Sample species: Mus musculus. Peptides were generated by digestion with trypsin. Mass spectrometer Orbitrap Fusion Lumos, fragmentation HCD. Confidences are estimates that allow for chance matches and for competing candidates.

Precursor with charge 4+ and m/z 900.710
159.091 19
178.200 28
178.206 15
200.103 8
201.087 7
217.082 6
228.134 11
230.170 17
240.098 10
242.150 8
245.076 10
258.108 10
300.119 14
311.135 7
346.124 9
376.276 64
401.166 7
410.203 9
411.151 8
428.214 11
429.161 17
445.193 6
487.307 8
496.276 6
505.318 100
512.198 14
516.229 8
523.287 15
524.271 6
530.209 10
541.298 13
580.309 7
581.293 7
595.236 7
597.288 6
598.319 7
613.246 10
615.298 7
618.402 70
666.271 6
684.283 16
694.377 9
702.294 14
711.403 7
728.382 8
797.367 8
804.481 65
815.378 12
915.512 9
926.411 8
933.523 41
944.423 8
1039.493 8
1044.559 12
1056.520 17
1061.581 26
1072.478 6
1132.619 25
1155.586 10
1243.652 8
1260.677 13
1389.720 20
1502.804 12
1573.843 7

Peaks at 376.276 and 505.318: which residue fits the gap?
The two peaks differ by 129.042; this matches glutamate (E), residue mass 129.043.

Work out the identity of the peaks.
mz,ion
159.091,W immonium
200.103,int. QA
201.087,b2
217.082,int. TD
228.134,int. LN
230.170,tag ion
240.098,int. EQ-H2O
242.150,int. LQ
245.076,int. DE
258.108,int. EQ
300.119,int. PSD
346.124,int. TDE
376.276,y1
410.203,b4-H2O
428.214,b4
429.161,int. PSDE
445.193,int. TDEV
487.307,y2-H2O
505.318,y2
523.287,b5-H2O
524.271,b5-NH3
530.209,int. PSDET
541.298,b5
580.309,b6-H2O
581.293,b6-NH3
598.319,b6
618.402,y3
694.377,b7-NH3
711.403,b7
804.481,y4
915.512,y5-H2O
933.523,y5
1039.493,b10-NH3
1044.559,y6-NH3
1056.520,b10
1061.581,y6
1132.619,y7
1155.586,b11
1243.652,y8-NH3
1260.677,y8
1389.720,y9
1502.804,y10
1573.843,y11

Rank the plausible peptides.
EALNIGLTDEVLQPSDETTALEQAQEWLEK(tmt)
Probability: 99%
Also possible: none

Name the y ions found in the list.
y1, y2, y3, y4, y5, y6, y7, y8, y9, y10 and y11.